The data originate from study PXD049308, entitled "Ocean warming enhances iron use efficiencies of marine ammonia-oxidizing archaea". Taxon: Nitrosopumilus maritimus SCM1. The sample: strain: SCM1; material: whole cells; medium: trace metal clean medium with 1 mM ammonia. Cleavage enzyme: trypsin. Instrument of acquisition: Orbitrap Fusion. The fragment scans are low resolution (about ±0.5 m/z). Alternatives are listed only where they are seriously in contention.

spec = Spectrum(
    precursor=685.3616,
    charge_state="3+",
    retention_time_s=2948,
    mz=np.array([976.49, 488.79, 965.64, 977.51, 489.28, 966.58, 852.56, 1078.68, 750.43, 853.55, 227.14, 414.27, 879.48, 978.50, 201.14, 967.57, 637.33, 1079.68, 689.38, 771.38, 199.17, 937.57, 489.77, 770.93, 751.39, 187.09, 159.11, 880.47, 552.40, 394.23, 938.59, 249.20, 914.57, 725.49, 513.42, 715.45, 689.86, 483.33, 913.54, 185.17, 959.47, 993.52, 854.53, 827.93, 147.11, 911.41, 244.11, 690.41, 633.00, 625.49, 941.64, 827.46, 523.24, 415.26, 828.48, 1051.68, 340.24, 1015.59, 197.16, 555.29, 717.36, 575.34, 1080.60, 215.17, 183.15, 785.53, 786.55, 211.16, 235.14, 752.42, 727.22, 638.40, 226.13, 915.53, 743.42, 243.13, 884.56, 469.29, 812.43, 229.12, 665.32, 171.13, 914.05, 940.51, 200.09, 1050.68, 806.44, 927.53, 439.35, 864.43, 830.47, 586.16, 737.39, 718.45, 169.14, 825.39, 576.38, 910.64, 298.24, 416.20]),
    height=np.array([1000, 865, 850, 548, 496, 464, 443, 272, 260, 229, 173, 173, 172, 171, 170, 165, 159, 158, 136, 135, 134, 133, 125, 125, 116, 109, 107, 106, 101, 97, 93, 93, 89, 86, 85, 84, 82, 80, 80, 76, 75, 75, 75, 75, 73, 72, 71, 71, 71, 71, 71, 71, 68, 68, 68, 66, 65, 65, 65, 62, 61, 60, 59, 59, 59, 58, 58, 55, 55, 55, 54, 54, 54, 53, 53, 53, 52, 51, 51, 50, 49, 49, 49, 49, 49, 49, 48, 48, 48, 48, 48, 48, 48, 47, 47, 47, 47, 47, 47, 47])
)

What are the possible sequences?
YIHPLLDLIPELNEC(+57.02)SK (prob. 99%)

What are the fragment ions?
976.49: y_8, 488.79: y_8²⁺, 965.64: b_8, 977.51: y_8 isotope, 966.58: b_8 isotope, 852.56: b_7, 1078.68: b_9, 750.43: y_6, 853.55: b_7 isotope, 414.27: b_3, 879.48: y_7, 637.33: y_5, 1079.68: b_9 isotope, 751.39: y_6 isotope, 880.47: y_7 isotope, 394.23: y_3, 249.20: a_2, 483.33: b_8²⁺ or a_4, 147.11: y_1, 523.24: y_4, 415.26: b_3 isotope, 638.40: y_5 isotope

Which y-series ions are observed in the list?
y1, y3, y4, y5, y6, y7 and y8.

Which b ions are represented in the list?
b3, b7, b8 and b9.